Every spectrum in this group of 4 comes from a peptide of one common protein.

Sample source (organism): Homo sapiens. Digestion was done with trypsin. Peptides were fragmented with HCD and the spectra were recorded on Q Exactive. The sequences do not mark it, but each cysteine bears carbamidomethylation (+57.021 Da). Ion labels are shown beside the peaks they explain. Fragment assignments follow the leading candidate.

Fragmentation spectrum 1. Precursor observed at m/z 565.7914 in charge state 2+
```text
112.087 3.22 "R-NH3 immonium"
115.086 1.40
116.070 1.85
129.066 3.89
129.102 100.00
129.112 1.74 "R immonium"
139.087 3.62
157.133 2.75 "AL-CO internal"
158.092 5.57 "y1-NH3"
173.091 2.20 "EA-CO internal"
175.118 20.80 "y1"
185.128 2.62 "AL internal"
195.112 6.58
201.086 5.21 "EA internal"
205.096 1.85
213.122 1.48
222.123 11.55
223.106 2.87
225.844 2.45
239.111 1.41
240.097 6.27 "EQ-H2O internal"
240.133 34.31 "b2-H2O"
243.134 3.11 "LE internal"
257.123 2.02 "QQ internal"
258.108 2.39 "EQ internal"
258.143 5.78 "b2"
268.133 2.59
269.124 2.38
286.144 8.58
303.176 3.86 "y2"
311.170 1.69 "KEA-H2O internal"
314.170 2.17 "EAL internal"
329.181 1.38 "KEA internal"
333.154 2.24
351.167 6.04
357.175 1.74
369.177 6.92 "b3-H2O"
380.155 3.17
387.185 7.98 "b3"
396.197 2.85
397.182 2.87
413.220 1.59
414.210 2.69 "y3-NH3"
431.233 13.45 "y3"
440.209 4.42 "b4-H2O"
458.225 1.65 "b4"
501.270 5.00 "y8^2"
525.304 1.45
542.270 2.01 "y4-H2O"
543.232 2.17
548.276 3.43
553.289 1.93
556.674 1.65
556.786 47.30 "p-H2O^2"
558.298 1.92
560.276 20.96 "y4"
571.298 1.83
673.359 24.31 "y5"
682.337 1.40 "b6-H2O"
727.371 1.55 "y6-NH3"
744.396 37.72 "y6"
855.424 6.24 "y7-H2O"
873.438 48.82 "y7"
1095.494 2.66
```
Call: EKEALEQQR (99%)

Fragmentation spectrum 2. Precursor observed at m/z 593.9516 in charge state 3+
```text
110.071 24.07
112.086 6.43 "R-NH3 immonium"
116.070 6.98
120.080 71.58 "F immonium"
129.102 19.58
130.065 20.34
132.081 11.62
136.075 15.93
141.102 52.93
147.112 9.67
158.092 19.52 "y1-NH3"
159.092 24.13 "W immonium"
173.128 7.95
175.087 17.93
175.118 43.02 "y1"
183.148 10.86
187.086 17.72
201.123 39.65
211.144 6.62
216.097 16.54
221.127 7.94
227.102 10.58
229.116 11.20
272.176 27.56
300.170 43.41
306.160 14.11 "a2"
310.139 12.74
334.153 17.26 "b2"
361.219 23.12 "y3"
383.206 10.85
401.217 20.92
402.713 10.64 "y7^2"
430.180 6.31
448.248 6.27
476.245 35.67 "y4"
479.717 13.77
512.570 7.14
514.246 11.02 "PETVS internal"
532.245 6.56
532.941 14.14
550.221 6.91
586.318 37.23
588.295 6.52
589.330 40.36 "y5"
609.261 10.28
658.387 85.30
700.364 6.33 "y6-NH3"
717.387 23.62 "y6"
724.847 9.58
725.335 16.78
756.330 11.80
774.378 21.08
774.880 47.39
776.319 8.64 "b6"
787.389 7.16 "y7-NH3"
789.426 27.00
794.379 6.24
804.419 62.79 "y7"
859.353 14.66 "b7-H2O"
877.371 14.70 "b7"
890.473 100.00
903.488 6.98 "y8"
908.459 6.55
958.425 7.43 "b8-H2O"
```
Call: FWESPETVSQLDSVR (99%)

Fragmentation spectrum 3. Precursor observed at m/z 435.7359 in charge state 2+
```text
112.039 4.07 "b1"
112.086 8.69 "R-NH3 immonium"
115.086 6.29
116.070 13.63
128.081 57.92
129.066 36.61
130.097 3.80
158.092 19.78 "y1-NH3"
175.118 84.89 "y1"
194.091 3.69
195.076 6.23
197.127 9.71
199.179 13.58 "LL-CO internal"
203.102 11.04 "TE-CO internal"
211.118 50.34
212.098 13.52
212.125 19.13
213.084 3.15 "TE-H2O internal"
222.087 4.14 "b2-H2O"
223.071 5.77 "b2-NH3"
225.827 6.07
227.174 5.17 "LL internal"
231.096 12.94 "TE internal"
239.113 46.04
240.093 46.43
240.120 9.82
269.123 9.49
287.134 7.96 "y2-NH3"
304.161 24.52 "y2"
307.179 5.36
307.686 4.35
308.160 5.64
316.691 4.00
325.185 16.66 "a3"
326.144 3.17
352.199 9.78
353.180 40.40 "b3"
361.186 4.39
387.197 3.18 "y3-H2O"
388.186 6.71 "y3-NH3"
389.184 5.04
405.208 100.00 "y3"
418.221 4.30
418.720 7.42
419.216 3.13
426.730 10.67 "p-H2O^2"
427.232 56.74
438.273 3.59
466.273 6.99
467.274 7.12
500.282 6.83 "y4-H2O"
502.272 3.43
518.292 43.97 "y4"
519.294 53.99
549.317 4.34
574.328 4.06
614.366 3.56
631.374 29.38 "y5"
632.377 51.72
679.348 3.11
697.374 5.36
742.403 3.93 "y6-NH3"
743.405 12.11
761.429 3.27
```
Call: [Gln->pyro-Glu]-QQLLTER (99%)

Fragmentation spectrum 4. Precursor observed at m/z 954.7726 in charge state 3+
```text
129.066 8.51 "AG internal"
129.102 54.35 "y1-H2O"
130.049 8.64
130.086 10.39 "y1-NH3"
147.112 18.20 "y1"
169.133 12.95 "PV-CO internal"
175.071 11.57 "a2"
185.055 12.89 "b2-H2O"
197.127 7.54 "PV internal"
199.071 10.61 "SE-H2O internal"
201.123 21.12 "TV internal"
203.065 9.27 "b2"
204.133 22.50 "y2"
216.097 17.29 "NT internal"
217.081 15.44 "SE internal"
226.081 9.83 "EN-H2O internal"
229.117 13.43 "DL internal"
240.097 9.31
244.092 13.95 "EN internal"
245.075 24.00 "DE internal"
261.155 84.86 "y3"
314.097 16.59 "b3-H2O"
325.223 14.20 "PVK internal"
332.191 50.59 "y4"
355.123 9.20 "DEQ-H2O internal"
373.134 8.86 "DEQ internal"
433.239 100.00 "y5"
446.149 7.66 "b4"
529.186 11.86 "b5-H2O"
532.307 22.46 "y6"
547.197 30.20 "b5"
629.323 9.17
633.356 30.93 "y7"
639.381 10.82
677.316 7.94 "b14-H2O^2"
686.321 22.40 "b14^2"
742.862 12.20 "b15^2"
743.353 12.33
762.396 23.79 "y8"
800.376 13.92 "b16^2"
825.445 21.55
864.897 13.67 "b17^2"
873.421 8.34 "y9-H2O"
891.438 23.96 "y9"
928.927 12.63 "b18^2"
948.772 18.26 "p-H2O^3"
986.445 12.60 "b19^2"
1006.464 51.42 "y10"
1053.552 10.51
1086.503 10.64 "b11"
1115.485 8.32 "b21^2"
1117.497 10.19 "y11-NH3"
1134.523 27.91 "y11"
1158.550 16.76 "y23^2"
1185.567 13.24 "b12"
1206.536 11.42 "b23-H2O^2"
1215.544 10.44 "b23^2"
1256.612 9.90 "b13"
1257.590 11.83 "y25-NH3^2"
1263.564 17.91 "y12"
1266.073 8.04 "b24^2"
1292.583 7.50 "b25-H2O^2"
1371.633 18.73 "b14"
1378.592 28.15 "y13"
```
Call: DSENTPVKGGTVADLDEQDEETVTAGGK (99%)

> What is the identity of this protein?
SWI/SNF complex subunit SMARCC1 (SMARCC1, Q92922).

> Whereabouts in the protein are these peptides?
FWESPETVSQLDSVR (42-56), DSENTPVKGGTVADLDEQDEETVTAGGK (394-421), EKEALEQQR (924-932), QQLLTER (933-939).

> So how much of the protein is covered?
59 of its 1105 residues (5%).